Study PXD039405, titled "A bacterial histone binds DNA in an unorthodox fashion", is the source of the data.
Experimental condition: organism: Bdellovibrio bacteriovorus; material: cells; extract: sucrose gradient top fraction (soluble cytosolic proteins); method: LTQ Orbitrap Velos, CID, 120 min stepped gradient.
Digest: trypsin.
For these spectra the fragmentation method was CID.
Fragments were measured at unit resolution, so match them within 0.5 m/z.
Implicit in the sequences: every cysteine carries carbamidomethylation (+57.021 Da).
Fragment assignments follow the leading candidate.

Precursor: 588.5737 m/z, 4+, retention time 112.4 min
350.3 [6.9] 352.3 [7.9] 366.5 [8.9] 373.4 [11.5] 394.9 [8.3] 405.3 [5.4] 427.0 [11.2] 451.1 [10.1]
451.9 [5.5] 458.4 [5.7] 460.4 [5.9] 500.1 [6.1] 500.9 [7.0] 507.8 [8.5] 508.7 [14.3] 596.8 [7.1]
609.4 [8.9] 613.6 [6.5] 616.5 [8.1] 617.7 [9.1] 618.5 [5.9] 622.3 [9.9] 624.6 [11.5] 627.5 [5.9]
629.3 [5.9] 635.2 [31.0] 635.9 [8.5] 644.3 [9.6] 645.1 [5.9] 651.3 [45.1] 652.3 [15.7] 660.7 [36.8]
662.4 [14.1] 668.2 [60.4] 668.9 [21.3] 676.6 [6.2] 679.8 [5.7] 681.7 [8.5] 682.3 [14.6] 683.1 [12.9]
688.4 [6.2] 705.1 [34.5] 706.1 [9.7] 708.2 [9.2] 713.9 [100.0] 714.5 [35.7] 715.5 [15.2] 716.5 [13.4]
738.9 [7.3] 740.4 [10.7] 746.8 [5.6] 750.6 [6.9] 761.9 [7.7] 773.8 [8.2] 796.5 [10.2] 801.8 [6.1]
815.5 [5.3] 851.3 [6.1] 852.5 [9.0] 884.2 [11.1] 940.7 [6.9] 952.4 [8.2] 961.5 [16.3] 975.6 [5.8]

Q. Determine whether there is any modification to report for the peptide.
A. No reportable modification.

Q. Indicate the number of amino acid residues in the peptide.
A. Its length is 21 residues.

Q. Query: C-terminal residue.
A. K, lysine.

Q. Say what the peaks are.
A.
373.4  y3 +ILK
616.5  y5 +QD
852.5  y7 +HV
427.0  y7^2
676.6  y11^2
705.1  y12^2 +G
773.8  y13^2 +H
952.4  y17^2
635.2  y17^3
668.2  y18^3 +V
713.9  y19^3 +H
350.3  b3 +IVH
750.6  b14^2
660.7  b18^3

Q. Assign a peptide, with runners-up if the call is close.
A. IVHVDNAGHGLLWSHVQDILK [0.99]

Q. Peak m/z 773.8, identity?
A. The peak at m/z 773.8 is the ion y13^2, which here means the last 13 residues (HGLLWSHVQDILK), charge 2+.

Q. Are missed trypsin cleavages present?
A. Count: 0.

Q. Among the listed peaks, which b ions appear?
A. b3, b14 and b18.